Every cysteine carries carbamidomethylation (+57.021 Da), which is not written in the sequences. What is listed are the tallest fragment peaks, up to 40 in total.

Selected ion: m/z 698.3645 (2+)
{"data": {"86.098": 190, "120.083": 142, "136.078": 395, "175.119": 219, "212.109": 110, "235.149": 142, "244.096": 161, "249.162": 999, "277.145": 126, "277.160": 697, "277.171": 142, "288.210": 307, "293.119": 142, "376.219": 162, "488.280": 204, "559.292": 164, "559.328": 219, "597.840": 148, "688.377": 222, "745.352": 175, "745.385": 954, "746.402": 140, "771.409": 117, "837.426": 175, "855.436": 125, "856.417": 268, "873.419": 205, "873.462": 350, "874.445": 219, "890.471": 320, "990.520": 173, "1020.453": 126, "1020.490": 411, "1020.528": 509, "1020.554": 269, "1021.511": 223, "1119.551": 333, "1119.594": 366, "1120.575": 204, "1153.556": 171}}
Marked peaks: {"Imm-L/I": 86.098, "Imm-F": 120.083, "Imm-Y": 136.078, "y(1)+": 175.119, "a(2)+": 249.162, "b(2)+": 277.160, "y(2)+": 288.210, "b(3)+": 376.219, "y(4)+": 488.280, "y(5)+": 559.328, "y(6)+": 688.377, "y(7)+": 745.385, "b(7)+": 837.426, "y(8)-H2O+": 855.436, "y(8)-NH3+": 856.417, "y(8)+": 873.462, "y(9)+": 1020.528, "y(10)+": 1119.594}
First choice: IYVFQGEAAEIR
P(correct): 99%
Elemental formula: C64H98N16O19 | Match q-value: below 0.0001 | Species: Homo sapiens | Stretches of unproven order: I1-Y2, A9-E10

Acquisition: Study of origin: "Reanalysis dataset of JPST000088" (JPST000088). Sample origin: Homo sapiens. Proteolysis was carried out with trypsin. Acquisition was done on TripleTOF 5600.